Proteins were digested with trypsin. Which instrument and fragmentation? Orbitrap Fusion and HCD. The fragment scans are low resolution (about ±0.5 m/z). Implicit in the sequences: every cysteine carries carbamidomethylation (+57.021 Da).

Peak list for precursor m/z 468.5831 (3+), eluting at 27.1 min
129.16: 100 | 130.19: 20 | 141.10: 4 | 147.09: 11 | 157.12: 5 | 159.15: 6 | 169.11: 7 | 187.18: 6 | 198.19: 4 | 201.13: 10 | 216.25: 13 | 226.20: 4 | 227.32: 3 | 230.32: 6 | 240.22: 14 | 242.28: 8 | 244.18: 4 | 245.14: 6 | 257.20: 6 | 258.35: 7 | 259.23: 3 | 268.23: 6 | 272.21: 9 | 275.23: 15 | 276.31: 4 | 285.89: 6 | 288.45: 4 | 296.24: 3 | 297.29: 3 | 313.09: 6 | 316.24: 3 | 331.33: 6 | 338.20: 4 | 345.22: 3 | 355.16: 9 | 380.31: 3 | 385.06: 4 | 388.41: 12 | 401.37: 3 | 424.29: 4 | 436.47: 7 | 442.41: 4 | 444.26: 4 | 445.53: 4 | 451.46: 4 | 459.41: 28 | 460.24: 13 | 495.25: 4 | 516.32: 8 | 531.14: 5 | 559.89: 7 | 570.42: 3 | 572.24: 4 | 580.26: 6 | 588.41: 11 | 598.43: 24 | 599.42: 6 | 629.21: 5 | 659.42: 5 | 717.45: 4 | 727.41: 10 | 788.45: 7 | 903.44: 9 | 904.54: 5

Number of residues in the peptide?
Number of residues: 13.

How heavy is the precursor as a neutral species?
That works out to 1402.727 Da: (m/z − 1.00728) × 3.

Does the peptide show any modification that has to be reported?
None to report.

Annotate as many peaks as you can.
y1 at 147.09, y2 at 275.23, y3 at 388.41, y4 at 459.41, y5 at 588.41, y6 at 659.42, y7 at 788.45, y8 at 903.44, y9(2+) at 516.32, y10(2+) at 559.89, b2 at 187.18, y1-H2O at 129.16, y2-H2O at 257.20, b2-H2O at 169.11, b4-H2O at 355.16, b7-H2O at 727.41, a2 at 159.15, y8 M+1 at 904.54

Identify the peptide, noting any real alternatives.
EGVSKDEAEALKK
Chance of being right: 0.99
Could also be: none found

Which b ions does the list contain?
b2.

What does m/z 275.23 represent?
It is y2 at m/z 275.23: the last 2 residues (KK), charge 1+.

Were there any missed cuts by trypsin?
Cleavage was missed after K5 and K12, for a total of 2.

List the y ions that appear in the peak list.
y1, y2, y3, y4, y5, y6, y7, y8, y9 and y10.